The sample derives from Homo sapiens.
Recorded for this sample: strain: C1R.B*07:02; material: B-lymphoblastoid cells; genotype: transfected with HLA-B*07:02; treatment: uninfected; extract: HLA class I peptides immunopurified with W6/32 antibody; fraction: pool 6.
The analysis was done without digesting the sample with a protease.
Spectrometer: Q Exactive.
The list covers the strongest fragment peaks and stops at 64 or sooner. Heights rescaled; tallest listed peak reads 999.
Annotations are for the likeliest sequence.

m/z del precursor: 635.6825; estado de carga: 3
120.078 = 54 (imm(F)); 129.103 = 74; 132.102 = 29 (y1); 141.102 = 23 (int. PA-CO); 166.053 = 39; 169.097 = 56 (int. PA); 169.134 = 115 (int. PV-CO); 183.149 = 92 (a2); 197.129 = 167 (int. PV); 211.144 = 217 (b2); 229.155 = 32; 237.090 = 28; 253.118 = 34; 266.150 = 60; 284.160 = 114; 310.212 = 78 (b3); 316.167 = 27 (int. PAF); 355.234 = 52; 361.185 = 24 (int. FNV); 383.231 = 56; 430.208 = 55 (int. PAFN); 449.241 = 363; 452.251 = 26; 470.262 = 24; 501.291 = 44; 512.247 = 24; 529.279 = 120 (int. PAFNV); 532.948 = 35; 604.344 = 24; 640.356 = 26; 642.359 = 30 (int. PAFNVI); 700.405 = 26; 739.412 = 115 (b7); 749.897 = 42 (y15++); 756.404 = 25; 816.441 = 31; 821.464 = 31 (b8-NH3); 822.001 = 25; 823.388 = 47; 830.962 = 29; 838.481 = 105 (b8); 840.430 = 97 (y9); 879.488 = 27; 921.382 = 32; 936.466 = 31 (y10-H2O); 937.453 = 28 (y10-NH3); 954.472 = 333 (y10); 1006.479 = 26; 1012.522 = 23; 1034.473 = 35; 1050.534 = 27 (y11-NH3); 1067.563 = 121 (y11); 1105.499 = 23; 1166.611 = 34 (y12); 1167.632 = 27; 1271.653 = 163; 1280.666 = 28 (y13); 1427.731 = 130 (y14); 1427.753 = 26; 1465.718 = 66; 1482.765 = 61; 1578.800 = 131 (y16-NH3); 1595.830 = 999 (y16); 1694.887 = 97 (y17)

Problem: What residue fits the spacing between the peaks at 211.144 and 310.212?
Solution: gap=99.068; residue=valine (V); residue mass=99.068

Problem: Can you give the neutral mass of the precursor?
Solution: 1904.026 Da. Working: subtract the proton mass 1.00728 from the m/z, then multiply by 3.

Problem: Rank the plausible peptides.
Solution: LPVPAFNVINGGSHAGNKL (confidence 0.99)

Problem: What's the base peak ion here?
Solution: The peak at m/z 1595.830 comes from y16, that is, the last 16 residues (PAFNVINGGSHAGNKL), charge 1+.

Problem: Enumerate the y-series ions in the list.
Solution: y1, y9, y10, y11, y12, y13, y14, y15, y16 and y17.

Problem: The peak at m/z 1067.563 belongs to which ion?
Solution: The ion observed at m/z 1067.563 is y11. It represents the last 11 residues (INGGSHAGNKL), charge 1+.